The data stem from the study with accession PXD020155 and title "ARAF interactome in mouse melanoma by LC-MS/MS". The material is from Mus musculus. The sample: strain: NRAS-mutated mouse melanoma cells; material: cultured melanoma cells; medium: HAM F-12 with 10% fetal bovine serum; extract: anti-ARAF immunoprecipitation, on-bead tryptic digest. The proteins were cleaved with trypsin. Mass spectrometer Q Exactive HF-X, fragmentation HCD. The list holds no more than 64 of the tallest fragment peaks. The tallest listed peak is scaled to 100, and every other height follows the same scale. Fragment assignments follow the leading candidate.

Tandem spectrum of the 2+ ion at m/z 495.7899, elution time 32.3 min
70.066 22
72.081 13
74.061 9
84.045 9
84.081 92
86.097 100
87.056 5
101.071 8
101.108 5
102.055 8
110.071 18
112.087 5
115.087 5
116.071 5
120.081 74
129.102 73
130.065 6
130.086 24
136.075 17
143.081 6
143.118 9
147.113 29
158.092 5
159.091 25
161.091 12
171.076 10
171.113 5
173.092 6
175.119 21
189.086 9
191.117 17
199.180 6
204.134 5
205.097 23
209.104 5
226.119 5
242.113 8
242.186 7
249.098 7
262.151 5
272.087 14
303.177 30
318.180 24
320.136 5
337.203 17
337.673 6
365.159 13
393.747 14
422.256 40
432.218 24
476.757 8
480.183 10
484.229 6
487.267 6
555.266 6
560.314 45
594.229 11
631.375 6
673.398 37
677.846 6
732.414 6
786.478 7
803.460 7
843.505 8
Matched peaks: 86.097 = Imm-L/I, 84.081 = Imm-K-NH3, 120.081 = Imm-F, 560.314 = y4+, 422.256 = y7++, 673.398 = y5+, 303.177 = y2+, 432.218 = y3+, 318.180 = b3+, 205.097 = b2+, 175.119 = y1+, 337.203 = y5++, 393.747 = y6++, 143.118 = GI-CO internal, 84.045 = Imm-E-H2O, 843.505 = y7+, 102.055 = Imm-E, 101.071 = Imm-Q, 786.478 = y6+, 242.186 = LK internal, 171.113 = GI internal, 112.087 = Imm-R-NH3, 158.092 = y1-NH3+, 101.108 = Imm-K
Top hit: FGILKEQR (confidence 99%)
PTMs: none; Formula: C45H75N13O12; Calculated monoisotopic mass: 989.5658 Da; Intensity explained: 57%; Bond coverage: 7 of 7; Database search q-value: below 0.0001; Protein match: UAP56-interacting factor (Fyttd1, Q91Z49); Taxon: Mus musculus; Neutral mass: 989.565 Da; Residues the ladder does not order: none